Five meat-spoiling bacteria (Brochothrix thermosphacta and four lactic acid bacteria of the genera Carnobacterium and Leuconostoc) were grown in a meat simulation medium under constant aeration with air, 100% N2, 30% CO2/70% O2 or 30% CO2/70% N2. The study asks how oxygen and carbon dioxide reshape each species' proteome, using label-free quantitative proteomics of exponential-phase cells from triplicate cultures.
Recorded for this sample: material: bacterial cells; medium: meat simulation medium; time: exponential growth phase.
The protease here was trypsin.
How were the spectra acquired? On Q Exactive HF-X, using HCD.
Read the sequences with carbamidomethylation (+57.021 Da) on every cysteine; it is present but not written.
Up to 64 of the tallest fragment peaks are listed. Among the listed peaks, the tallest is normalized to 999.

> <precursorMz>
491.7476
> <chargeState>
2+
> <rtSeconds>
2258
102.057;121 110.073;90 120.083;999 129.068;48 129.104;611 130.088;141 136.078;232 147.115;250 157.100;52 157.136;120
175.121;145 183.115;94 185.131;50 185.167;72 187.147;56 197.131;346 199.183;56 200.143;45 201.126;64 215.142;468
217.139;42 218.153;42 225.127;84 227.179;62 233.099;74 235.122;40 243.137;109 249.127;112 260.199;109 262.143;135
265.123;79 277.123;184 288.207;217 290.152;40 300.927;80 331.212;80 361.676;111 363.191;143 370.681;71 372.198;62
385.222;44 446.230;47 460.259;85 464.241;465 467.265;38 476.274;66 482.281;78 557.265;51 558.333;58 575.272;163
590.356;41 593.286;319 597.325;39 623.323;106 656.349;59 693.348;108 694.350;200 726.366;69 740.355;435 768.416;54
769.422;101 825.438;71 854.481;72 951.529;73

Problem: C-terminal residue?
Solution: K (lysine).

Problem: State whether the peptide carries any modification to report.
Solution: Nope.

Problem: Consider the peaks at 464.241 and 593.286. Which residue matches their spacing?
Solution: Peak-to-peak difference 129.045; matches glutamate (E), residue mass 129.043.

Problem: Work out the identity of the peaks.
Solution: 120.083 (immonium F) | 129.104 (y1-H2O) | 215.142 (a2) | 464.241 (y4) | 740.355 (y6) | 593.286 (y5) | 147.115 (y1) | 277.123 (FE internal) | 575.272 (y5-H2O) | 363.191 (y3) | 130.088 (y1-NH3) | 262.143 (y2) | 102.057 (a1) | 249.127 (FE-CO internal) | 361.676 (y6-H2O 2+) | 243.137 (b2) | 225.127 (b2-H2O) | 370.681 (y6 2+) | 372.198 (b3-H2O) | 446.230 (y4-H2O)

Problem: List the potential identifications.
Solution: ELFETTDK, probability 0.99

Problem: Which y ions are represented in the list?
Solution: y1, y2, y3, y4, y5 and y6.

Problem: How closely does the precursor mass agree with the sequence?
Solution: The theoretical value, m/z 491.7400, yields a relative error of +15.4 ppm.